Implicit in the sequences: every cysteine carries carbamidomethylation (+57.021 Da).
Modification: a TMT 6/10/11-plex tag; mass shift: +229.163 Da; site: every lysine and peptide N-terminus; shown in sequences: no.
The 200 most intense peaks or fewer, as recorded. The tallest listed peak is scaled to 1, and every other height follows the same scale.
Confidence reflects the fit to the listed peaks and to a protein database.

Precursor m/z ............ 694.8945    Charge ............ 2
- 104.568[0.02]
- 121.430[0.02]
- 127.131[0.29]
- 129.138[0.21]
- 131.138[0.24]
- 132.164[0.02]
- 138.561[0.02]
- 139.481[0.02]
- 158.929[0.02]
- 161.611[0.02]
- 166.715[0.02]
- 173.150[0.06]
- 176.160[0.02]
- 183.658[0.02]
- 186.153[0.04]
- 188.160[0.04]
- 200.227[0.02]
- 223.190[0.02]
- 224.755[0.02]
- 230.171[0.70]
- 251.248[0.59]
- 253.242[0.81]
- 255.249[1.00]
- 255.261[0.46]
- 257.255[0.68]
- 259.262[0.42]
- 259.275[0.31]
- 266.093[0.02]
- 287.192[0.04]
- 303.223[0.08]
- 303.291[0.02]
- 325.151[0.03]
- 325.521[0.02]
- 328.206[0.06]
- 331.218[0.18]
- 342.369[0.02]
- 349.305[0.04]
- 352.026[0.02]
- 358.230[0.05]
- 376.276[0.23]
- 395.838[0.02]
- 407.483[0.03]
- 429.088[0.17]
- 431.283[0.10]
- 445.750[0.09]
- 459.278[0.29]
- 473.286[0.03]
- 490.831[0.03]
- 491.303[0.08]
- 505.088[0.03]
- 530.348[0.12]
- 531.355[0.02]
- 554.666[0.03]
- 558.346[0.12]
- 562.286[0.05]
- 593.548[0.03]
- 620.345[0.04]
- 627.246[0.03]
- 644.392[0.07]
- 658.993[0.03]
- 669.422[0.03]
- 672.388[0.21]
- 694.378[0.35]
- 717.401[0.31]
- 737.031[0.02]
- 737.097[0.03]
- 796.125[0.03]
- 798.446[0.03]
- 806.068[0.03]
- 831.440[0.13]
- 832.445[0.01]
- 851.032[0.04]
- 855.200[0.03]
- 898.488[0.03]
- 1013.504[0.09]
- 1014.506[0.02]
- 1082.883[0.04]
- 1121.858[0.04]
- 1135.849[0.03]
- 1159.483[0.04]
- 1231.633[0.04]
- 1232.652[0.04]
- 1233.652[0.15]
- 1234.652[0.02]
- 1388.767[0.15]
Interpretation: TQVNPEDK
Confidence: very strong
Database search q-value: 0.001
Protein: 60S ribosomal protein L7a (A0A3Q2E8Q3)
Residues: 213-220
Peptide ends: one end was not made by the enzyme
Residues whose order the peaks leave open: none
Explained peaks:
* 127.131 = reporter ion
* 129.138 = reporter ion
* 131.138 = reporter ion
* 230.171 = tag ion
* 303.223 = a1
* 331.218 = b1
* 376.276 = y1
* 431.283 = a2
* 459.278 = b2
* 491.303 = y2
* 530.348 = a3
* 531.355 = a3 isotope
* 558.346 = b3
* 620.345 = y3
* 644.392 = a4
* 672.388 = b4
* 717.401 = y4
* 831.440 = y5
* 832.445 = y5 isotope
* 898.488 = b6
* 1013.504 = b7
* 1014.506 = b7 isotope

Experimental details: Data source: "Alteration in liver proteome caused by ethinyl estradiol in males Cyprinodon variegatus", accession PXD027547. The sample was taken from Cyprinodon variegatus. Recorded for this sample: run type: fraction series; material: liver; sex: male; TMT mix: 5 ethinyl estradiol 100 ng/L pools and 5 solvent control (DMSO) pools; time: 7 days exposure. The peptides come from proteins digested with trypsin. These spectra were measured on LTQ Orbitrap Elite.